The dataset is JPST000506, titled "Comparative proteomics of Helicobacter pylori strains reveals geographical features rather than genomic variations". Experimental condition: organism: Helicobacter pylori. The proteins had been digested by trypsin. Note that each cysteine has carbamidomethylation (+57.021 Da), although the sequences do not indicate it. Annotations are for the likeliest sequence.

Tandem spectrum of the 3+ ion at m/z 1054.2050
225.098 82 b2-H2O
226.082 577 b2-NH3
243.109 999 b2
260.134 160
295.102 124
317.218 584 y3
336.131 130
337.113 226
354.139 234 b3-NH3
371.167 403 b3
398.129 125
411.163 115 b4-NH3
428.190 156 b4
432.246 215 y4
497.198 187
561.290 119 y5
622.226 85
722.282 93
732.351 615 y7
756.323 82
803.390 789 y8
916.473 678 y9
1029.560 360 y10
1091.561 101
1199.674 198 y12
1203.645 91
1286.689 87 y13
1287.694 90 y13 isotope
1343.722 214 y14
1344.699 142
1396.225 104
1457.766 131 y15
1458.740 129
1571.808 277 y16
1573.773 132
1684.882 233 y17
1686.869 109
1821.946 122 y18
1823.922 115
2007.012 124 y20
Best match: NQQGNNVATLINAHLNNGSGLIIAGNEDGIK at M+1
How sure: highly likely
Competing matches: DQQGNNVATLINAHLNNGSGLIIAGNEDGIK [less likely]
Different peptides fit this precursor.
Mods: none | Elemental formula: C132H219N43O47 | Monoisotopic mass: 3158.6069 Da | Matched intensity: 78% | Observed mass: 3159.593 Da (M+1 peak) | Order not shown by the fragments: N1-Q2, N5-I11, N12-A13, G20-L21, G25-N26, G29-K31